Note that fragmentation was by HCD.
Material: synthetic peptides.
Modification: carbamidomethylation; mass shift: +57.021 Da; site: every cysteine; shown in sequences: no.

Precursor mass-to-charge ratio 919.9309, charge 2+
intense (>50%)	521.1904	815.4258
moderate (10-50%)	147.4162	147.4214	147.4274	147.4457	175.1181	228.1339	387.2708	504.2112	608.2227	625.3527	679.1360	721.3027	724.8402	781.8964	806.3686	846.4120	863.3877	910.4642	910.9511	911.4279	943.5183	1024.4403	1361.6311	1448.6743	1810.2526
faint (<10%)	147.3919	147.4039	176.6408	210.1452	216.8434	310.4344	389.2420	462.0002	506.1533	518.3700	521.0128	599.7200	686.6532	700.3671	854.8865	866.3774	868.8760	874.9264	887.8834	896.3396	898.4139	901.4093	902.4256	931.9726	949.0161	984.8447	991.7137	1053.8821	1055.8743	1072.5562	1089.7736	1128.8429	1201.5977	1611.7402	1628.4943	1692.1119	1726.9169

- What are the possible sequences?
  INYSCEEKPSEDLVR (confident, 99%)

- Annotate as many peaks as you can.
  175.1181 -> y1 +R, 387.2708 -> y3 +LV, 815.4258 -> y7, 943.5183 -> y8 +K, 1072.5562 -> y9 +E, 1201.5977 -> y10 +E, 1361.6311 -> y11 +C, 1448.6743 -> y12 +S, 724.8402 -> y12^2+, 1611.7402 -> y13 +Y, 806.3686 -> y13^2+, 863.3877 -> y14^2+ +N, 228.1339 -> b2 +IN, 896.3396 -> b7, 1024.4403 -> b8 +K, 700.3671 -> y6-H2O, 854.8865 -> y14-NH3^2+, 504.2112 -> b8-NH3^2+, 911.4279 -> prec-NH3^2+, 506.1533 -> internal SCEE

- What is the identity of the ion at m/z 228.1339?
  m/z 228.1339 is assigned as b2, that is, the first 2 residues (IN), charge 1+.